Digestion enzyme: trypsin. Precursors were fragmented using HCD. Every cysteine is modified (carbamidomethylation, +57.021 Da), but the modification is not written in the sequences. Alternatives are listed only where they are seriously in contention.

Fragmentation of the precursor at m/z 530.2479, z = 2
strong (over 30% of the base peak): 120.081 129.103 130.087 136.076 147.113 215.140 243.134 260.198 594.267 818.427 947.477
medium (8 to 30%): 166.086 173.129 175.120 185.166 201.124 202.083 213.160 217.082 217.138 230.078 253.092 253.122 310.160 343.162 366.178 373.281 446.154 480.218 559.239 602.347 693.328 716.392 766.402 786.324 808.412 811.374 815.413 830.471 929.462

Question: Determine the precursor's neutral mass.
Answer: First m/z − 1.00728, then × 2: 1058.481 Da.

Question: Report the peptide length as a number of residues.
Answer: It contains 9 residues.

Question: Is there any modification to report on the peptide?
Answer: No modifications to list.

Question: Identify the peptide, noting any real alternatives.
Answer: HDLNNVNSF (very strong)

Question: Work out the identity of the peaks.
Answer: 120.081 = imm F; 166.086 = y1; 253.092 = b2; 253.122 = y2; 366.178 = b3; 480.218 = b4; 594.267 = b5; 693.328 = b6

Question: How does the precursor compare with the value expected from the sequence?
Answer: Computed m/z 530.2463, giving +2.9 ppm error.

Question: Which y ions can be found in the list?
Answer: y1 and y2.

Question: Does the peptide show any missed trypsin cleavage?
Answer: None were missed.